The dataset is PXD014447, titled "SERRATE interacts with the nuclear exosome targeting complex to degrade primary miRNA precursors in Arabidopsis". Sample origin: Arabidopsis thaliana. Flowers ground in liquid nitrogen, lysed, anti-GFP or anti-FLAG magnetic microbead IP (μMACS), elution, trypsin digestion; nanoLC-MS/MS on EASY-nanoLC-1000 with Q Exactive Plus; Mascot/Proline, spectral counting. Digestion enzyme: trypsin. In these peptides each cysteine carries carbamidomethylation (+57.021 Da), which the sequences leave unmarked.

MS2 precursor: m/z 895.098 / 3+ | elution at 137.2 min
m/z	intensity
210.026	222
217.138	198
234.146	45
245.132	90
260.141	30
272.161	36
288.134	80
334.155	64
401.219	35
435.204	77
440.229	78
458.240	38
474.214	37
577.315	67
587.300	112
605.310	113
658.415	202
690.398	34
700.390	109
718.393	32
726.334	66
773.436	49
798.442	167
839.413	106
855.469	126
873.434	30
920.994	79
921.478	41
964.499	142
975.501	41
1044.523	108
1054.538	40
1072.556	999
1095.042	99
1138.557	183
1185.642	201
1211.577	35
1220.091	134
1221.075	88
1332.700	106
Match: MIYSTCSMNPVEDEAVVAEILRR
Assignment confidence: fairly high
Bond coverage: 9 of 22
Precursor neutral mass: 2682.272 Da
Peak annotations:
210.026	222	?
217.138	198	a2
234.146	45	?
245.132	90	b2
260.141	30	?
272.161	36	?
288.134	80	?
334.155	64	?
401.219	35	?
435.204	77	?
440.229	78	?
458.240	38	?
474.214	37	?
577.315	67	?
587.300	112	?
605.310	113	?
658.415	202	?
690.398	34	?
700.390	109	y12^2
718.393	32	?
726.334	66	?
773.436	49	?
798.442	167	y14^2
839.413	106	?
855.469	126	y15^2
873.434	30	?
920.994	79	y16^2
921.478	41	?
964.499	142	y17^2
975.501	41	?
1044.523	108	y18^2
1054.538	40	?
1072.556	999	?
1095.042	99	y19^2
1138.557	183	y20^2
1185.642	201	?
1211.577	35	y21-17^2
1220.091	134	y21^2
1221.075	88	?
1332.700	106	?
Likely also present: GLTWFIPSDDPTLISK (2+), giving 234.15: y2, 272.16: b3, 458.24: b4, 605.31: b5, 658.42: y6, 718.39: b6, 975.50: y9, 1072.56: y10, 1185.64: y11